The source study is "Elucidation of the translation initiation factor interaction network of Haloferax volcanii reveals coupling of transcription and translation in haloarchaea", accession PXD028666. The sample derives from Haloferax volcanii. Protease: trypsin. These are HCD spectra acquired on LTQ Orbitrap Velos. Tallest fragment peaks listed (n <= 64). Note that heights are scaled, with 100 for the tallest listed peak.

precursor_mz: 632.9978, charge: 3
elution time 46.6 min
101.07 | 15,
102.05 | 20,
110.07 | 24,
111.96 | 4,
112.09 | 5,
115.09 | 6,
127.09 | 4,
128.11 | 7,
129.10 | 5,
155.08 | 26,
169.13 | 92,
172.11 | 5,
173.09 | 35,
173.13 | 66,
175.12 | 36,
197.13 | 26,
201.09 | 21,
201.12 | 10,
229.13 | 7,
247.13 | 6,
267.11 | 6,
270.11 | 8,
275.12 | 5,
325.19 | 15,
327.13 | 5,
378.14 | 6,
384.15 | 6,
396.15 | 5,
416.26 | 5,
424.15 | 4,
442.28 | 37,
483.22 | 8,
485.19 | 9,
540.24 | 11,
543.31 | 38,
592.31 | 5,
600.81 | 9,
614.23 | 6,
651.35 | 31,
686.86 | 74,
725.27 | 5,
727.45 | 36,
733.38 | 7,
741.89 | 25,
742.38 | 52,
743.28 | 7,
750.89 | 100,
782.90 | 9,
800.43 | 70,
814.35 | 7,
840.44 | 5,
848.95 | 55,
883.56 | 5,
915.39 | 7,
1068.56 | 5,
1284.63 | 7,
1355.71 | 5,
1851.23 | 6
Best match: AEPVQATDSDRPTIAVAR 99%
Elemental formula: C79H133N25O29
Theoretical neutral mass: 1895.9701 Da
Precursor mass error: +0.8 ppm
Share of listed intensity explained: 72%
Cleavages seen: 11 of 17
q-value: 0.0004
From protein: Cobyrinate a,c-diamide synthase (cbiA, A0A384L560)
Location: 231-248
Observed mass: 1895.972 Da
Matched peaks:
101.07 | 15 = immonium Q,
102.05 | 20 = immonium E,
110.07 | 24 = unassigned,
111.96 | 4 = unassigned,
112.09 | 5 = immonium R-NH3,
115.09 | 6 = unassigned,
127.09 | 4 = unassigned,
128.11 | 7 = unassigned,
129.10 | 5 = unassigned,
155.08 | 26 = unassigned,
169.13 | 92 = internal-PV-CO,
172.11 | 5 = unassigned,
173.09 | 35 = a2,
173.13 | 66 = unassigned,
175.12 | 36 = y1,
197.13 | 26 = internal-PV,
201.09 | 21 = b2,
201.12 | 10 = unassigned,
229.13 | 7 = y2-NH3,
247.13 | 6 = unassigned,
267.11 | 6 = unassigned,
270.11 | 8 = unassigned,
275.12 | 5 = unassigned,
325.19 | 15 = internal-PVQ,
327.13 | 5 = unassigned,
378.14 | 6 = unassigned,
384.15 | 6 = unassigned,
396.15 | 5 = unassigned,
416.26 | 5 = y4,
424.15 | 4 = unassigned,
442.28 | 37 = y8²⁺,
483.22 | 8 = unassigned,
485.19 | 9 = unassigned,
540.24 | 11 = unassigned,
543.31 | 38 = y10²⁺,
592.31 | 5 = y11-NH3²⁺,
600.81 | 9 = y11²⁺,
614.23 | 6 = unassigned,
651.35 | 31 = y12²⁺,
686.86 | 74 = y13²⁺,
725.27 | 5 = unassigned,
727.45 | 36 = y7,
733.38 | 7 = unassigned,
741.89 | 25 = y14-H2O²⁺,
742.38 | 52 = y14-NH3²⁺,
743.28 | 7 = unassigned,
750.89 | 100 = y14²⁺,
782.90 | 9 = unassigned,
800.43 | 70 = y15²⁺,
814.35 | 7 = unassigned,
840.44 | 5 = y16-NH3²⁺,
848.95 | 55 = y16²⁺,
883.56 | 5 = unassigned,
915.39 | 7 = unassigned,
1068.56 | 5 = unassigned,
1284.63 | 7 = unassigned,
1355.71 | 5 = unassigned,
1851.23 | 6 = unassigned